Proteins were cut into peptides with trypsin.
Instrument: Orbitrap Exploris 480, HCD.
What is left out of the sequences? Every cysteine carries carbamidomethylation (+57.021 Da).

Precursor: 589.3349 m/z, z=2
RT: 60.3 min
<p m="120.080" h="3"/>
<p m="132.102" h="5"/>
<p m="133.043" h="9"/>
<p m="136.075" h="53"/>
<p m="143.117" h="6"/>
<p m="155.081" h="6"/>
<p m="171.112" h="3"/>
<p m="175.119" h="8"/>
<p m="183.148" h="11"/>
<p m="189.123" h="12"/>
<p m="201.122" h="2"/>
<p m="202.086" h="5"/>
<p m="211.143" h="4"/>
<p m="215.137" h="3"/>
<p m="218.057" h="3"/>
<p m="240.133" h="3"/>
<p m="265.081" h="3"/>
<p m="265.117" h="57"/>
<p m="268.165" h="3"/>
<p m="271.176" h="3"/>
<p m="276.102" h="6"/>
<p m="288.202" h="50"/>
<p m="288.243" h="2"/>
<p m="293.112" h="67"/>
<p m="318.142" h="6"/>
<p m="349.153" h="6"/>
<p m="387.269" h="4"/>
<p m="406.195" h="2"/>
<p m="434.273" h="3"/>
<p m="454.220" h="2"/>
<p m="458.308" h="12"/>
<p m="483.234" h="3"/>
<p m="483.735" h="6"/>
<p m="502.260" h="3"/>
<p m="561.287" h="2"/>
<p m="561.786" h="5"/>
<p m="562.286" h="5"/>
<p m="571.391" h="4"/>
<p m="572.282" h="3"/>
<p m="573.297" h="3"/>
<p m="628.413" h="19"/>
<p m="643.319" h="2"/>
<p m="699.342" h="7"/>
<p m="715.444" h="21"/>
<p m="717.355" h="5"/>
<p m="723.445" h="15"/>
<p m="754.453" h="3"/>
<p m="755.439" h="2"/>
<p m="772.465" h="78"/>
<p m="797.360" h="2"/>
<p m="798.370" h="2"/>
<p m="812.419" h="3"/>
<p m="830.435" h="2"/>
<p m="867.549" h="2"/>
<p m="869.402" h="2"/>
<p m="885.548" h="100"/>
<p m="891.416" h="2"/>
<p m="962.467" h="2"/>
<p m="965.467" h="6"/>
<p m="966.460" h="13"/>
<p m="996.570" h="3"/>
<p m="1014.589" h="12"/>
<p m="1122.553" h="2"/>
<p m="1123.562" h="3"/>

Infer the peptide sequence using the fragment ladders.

In neutral form, the 2+ precursor at m/z 589.3349 has a mass of 1176.655 Da.

y series, C-terminal residue first, counted from water plus a proton (19.018):
y1 175.119: +156.101 = R
y2 288.202: +113.083 = L/I
y3 387.269: +99.067 = V
y4 458.308: +71.039 = A
y5 571.391: +113.083 = L/I
y6 628.413: +57.022 = G
y7 715.444: +87.031 = S
y8 772.465: +57.021 = G
y9 885.548: +113.083 = L/I
y10 1014.589: +129.041 = E
Remainder from the last y ion to MH+: 163.07 = Y

From the N-terminus, the b series, with one proton (1.007) as its origin:
b2 293.112: +292.105 = perhaps E + Y (order unknown)
b3 406.195: +113.083 = L/I

Calculated mass 1176.650 Da; matched peptide YELGSGLAVLR. Telling L from I takes more than these masses.

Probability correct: 90%
Peak assignments: y1 +R (175.119), y2 +L (288.202), y3 +V (387.269), y4 +A (458.308), y5 +L (571.391), y6 +G (628.413), y7 +S (715.444), y8 +G (772.465), y9 +L (885.548), y10 +E (1014.589), b2 +YE (293.112), b3 +L (406.195), y2-NH3 (271.176), y8-H2O (754.453), y8-NH3 (755.439), y9-H2O++ (434.273), a2 (265.117), int(LG-CO) (143.117), int(LG) (171.112), imm Y (136.075)